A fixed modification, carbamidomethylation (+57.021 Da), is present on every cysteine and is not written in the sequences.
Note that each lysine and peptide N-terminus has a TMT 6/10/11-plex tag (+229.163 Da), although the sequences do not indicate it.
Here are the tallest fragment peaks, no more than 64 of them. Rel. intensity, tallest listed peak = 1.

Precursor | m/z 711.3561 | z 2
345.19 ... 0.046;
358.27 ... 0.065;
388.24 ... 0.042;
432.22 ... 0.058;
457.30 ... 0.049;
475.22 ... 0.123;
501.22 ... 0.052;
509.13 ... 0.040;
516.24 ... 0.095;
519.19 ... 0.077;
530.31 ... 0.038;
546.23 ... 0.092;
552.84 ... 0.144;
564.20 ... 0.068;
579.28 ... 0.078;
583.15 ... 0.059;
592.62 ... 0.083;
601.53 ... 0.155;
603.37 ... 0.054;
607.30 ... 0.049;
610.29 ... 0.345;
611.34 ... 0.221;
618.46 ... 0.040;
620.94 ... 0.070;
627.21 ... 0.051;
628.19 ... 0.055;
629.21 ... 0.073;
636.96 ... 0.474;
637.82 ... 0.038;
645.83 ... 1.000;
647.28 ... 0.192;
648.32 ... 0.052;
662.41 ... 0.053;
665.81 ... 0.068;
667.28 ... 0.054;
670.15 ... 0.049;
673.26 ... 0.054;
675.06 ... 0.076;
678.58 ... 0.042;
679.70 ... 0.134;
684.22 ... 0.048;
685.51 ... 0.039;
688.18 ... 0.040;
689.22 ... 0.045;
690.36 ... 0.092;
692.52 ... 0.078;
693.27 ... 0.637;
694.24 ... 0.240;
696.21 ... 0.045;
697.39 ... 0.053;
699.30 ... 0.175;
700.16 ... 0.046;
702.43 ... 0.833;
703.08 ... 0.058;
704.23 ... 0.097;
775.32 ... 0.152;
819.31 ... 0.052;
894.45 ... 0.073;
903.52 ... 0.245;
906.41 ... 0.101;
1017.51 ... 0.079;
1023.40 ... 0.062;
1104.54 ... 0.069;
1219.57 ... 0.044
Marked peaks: 519.19 y5; 647.28 y6; 819.31 y8; 906.41 y9; 358.27 b1; 516.24 b3; 603.37 b4; 704.23 b5; 775.32 b6; 903.52 b7; 1017.51 b8; 1104.54 b9; 1219.57 b10; 501.22 y5-H2O; 629.21 y6-H2O; 702.43 p-H2O++; 648.32 y6 isotope
Best match: QGTSTAQNSDAL
Assignment confidence: almost certain
Modifications: only the fixed ones | Theoretical neutral mass: 1420.6997 Da | Organism: Rattus norvegicus

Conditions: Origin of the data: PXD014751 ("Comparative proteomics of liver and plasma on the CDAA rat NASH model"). The sample was sourced from Rattus norvegicus. Sample details: strain: Han Wistar (RjHan:WI); time: 12 weeks on diet; diet: CDAA and CSAA animals mixed in one TMT plex. The digest was prepared with trypsin. Instrument and fragmentation method: Orbitrap Fusion Lumos, CID. MS2 resolution: low (0.5 m/z tolerance).